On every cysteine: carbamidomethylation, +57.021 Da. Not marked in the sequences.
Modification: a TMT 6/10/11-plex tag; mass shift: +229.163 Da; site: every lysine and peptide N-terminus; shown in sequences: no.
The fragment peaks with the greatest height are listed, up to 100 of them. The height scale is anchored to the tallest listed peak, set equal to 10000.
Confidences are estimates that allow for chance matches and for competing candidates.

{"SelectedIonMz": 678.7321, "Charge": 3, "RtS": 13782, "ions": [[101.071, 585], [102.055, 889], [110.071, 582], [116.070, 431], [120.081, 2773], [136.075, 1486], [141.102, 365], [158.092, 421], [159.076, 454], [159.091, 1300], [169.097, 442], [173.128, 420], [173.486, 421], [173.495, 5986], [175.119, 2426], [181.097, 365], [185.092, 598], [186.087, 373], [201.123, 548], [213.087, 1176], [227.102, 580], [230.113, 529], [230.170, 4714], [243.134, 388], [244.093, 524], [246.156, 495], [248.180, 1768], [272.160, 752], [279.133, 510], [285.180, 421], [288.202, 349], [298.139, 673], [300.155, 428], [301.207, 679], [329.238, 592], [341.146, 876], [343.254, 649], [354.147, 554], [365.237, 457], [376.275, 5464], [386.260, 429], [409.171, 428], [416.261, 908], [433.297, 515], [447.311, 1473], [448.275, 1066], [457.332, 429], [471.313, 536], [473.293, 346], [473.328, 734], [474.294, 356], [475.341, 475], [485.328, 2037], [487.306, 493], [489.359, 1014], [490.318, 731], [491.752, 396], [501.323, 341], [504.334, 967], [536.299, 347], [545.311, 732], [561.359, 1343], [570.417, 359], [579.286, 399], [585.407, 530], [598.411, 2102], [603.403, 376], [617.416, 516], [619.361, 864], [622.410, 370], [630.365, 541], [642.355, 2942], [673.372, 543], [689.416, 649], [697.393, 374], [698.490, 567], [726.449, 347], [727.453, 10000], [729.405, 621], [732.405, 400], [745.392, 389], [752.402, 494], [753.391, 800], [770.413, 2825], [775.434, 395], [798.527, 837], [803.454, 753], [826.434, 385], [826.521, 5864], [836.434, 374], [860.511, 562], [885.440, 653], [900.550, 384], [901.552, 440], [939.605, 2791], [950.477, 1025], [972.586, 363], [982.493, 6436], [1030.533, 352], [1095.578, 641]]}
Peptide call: VGVLEVLLPDQPEAVAR (99%)
Modified residues: only the fixed ones; Formula: C89[13C]4H157N22[15N]O27; Calculated mass: 2033.1724 Da; Explained intensity: 52%; Cleavages seen: 14 of 16; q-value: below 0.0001; Order not fixed by the main ion series: P12-E13, A14-V15
Fragment matches: imm Q at 101.071, imm E at 102.055, y1-NH3 at 158.092, y1 at 175.119, internal-PD-CO at 185.092, internal-PD at 213.087, internal-PE at 227.102, cleaved tag at 230.170, internal-LE at 243.134, internal-DQ at 244.093, y2 at 246.156, internal-PEA at 298.139, internal-EAV at 300.155, b1 at 329.238, internal-PDQ at 341.146, b2 at 386.260, y4 at 416.261, a3 at 457.332, b3 at 485.328, y9^2 at 491.752, a4 at 570.417, b4 at 598.411, y6 at 642.355, b5 at 727.453, y7-H2O at 752.402, y7-NH3 at 753.391, y7 at 770.413, y14^2 at 775.434, a6 at 798.527, b6 at 826.521, y8 at 885.440, b7 at 939.605, y9 at 982.493, y10 at 1095.578

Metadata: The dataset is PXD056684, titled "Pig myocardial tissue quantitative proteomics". The material is from Sus scrofa domesticus. Conditions of this sample: strain: Large White; material: myocardial tissue. Protein digestion was performed with trypsin. The mass spectrometer used was Orbitrap Fusion, with HCD as the fragmentation method.